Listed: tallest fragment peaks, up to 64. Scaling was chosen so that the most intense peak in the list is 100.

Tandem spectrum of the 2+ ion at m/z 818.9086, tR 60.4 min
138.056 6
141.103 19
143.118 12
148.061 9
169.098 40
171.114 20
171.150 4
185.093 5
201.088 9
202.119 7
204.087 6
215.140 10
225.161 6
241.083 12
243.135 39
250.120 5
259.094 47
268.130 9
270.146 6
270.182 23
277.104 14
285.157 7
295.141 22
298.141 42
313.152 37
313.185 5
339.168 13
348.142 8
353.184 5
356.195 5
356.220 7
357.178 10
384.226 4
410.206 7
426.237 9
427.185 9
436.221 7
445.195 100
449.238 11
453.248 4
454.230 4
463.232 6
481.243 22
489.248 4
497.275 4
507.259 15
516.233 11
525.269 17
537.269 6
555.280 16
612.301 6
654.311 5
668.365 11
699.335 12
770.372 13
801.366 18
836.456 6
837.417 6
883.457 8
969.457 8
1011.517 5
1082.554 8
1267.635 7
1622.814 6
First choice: LEIPSQPAPSTAPAEE
Estimated probability: 99%
Alternative assignments: -
Theoretical neutral mass: 1635.7992 Da | Error: +2.1 ppm | Matched intensity: 57% | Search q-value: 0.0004 | Neutral mass: 1635.803 Da | Peptide ends: one end was not made by the enzyme | Stretches of unproven order: L1-E2, P4-Q6, P7-A8, P9-T11
Ions assigned: y1+ = 148.06 | a2+ = 215.14 | b2+ = 243.14 | y2-H2O+ = 259.09 | internal TAP = 270.15 | y2+ = 277.10 | internal PSQ-H2O = 295.14 | internal PAE = 298.14 | internal PSQ = 313.15 | y3+ = 348.14 | internal PAPS = 353.18 | b3+ = 356.22 | internal APST = 357.18 | internal PSQP = 410.21 | internal IPSQ = 426.24 | y4-H2O+ = 427.19 | y4+ = 445.20 | internal PAPST = 454.23 | internal PSQPA = 481.24 | y5+ = 516.23 | internal PAPSTA = 525.27 | b6+ = 668.37 | y8+ = 801.37 | b8+ = 836.46 | y10+ = 969.46

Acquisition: Proteins were proteolysed with trypsin. Spectra from Orbitrap Fusion Lumos, fragmentation method HCD.